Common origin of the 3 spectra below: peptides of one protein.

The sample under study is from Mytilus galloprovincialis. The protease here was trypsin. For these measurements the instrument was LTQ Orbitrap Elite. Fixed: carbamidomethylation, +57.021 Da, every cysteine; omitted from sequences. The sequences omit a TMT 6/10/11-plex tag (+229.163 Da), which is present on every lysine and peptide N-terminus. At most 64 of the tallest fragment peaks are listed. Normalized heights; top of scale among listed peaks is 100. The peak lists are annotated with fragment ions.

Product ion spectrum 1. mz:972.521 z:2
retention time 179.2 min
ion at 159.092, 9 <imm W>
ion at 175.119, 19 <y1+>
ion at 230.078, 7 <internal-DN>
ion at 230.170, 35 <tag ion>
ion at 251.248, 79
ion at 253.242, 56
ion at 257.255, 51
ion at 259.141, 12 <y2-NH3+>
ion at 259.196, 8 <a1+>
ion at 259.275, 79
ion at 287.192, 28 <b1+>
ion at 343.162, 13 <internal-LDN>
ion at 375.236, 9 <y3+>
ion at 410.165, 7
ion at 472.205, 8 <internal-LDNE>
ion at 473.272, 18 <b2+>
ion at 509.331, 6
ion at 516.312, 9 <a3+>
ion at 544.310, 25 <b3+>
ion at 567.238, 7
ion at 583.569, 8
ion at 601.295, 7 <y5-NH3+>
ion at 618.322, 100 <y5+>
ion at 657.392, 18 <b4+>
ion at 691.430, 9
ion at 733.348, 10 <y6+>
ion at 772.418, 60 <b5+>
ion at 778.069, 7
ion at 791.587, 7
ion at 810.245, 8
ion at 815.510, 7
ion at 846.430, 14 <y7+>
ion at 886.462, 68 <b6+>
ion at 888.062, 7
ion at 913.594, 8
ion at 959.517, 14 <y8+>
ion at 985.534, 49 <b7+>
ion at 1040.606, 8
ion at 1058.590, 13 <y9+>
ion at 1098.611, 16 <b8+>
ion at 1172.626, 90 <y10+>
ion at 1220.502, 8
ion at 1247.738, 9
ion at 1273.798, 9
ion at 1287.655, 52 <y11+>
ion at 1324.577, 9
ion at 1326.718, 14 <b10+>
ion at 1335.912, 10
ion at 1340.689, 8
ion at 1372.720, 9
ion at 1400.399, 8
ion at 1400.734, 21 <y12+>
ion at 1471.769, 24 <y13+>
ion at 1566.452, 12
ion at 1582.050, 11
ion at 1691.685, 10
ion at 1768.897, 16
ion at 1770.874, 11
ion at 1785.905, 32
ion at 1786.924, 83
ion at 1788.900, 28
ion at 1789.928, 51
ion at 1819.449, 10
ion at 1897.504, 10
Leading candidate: GWALDNVILDNEVTR
Confidence: 99%

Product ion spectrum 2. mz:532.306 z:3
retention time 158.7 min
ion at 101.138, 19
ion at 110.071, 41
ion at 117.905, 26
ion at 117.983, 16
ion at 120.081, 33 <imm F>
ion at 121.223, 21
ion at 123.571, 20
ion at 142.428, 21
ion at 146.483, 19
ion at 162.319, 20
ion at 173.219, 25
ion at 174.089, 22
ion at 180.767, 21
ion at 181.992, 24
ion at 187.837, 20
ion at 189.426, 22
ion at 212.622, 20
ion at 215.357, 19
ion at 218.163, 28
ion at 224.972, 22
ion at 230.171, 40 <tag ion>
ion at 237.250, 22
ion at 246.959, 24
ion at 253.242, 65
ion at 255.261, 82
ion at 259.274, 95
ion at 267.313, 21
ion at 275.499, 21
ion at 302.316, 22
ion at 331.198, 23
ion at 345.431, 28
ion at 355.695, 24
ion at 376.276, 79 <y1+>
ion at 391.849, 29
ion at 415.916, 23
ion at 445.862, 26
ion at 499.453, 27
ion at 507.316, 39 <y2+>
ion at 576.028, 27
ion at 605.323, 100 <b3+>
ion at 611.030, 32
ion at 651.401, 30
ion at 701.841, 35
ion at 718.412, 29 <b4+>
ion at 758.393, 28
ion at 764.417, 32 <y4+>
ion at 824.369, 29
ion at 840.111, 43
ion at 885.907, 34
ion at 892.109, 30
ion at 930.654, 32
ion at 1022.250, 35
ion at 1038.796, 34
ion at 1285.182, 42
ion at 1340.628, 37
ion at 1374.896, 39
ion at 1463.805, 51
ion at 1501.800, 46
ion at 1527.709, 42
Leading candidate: FNNLLEQMK
Confidence: 98%

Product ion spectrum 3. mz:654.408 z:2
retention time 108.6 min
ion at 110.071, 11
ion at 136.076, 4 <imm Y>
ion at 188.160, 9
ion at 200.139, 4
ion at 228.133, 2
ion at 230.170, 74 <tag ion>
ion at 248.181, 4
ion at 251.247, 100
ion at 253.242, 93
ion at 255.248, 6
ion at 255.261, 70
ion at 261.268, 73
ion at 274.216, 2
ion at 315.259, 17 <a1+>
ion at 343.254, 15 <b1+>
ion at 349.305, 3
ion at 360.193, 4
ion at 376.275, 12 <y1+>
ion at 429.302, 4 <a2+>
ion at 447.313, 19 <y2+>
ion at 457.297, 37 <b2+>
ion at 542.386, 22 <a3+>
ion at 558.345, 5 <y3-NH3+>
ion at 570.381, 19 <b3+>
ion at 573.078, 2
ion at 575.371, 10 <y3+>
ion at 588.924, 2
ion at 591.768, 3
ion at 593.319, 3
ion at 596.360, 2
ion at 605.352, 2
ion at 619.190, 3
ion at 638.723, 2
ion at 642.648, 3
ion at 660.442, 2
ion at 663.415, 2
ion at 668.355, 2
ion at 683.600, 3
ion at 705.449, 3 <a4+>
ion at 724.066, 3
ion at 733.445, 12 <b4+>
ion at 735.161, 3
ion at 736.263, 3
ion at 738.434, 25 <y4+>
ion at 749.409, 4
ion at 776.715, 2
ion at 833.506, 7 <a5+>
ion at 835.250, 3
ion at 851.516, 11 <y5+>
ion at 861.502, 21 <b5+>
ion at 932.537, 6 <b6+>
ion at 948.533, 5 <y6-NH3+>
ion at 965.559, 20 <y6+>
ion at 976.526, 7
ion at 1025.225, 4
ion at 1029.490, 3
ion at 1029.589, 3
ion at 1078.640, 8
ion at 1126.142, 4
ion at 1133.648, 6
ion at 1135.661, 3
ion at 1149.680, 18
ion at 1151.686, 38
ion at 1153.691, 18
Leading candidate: LNIYQAK
Confidence: 99%

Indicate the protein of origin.
Dynein heavy chain, axonemal (MGAL_10B085544, A0A8B6FT09).